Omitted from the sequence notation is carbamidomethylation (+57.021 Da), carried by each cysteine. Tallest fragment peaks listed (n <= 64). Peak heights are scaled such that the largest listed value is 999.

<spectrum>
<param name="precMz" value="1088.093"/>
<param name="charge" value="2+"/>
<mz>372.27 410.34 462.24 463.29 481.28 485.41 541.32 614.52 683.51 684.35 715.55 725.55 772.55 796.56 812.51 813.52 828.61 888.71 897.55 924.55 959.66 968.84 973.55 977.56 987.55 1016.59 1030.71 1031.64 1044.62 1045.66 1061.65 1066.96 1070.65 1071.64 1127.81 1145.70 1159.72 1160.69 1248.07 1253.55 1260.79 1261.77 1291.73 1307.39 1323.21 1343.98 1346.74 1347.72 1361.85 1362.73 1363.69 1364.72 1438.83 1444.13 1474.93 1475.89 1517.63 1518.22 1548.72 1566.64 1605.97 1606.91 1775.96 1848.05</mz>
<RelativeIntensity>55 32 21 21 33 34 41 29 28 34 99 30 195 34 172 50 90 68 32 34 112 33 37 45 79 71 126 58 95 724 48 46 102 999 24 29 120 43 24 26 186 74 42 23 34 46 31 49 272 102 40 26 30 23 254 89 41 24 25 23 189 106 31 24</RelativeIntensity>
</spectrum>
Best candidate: AASVAGLMITTEAMITELPKK
Reliability: almost certain, 99%
Mods: none | Calculated monoisotopic mass: 2174.1691 Da | Backbone bonds with an ion: 13 of 20 | Protein's organism: Acidithiobacillus caldus | Neutral mass: 2174.171 Da
Peak annotations:
  485.41 y(4)
  614.52 y(5)
  683.51 b(8)-H2O
  715.55 y(6)
  796.56 b(9)-H2O
  828.61 y(7)
  888.71 y(16)++
  897.55 b(10)-H2O
  959.66 y(8)
  973.55 y(18)++
  1016.59 b(11)
  1030.71 y(9)
  1031.64 y(9) isotope
  1127.81 b(12)-H2O
  1145.70 b(12)
  1159.72 y(10)
  1160.69 y(10) isotope
  1260.79 y(11)
  1261.77 y(11) isotope
  1347.72 b(14)
  1361.85 y(12)
  1362.73 y(12) isotope
  1474.93 y(13)
  1475.89 y(13) isotope
  1605.97 y(14)
  1606.91 y(14) isotope

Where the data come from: Sample origin: Acidithiobacillus caldus. Sample details: material: planktonic cells. The protein sample was treated with trypsin for digestion. The measurements were made on LTQ Orbitrap Elite. Fragments were measured at unit resolution, so match them within 0.5 m/z.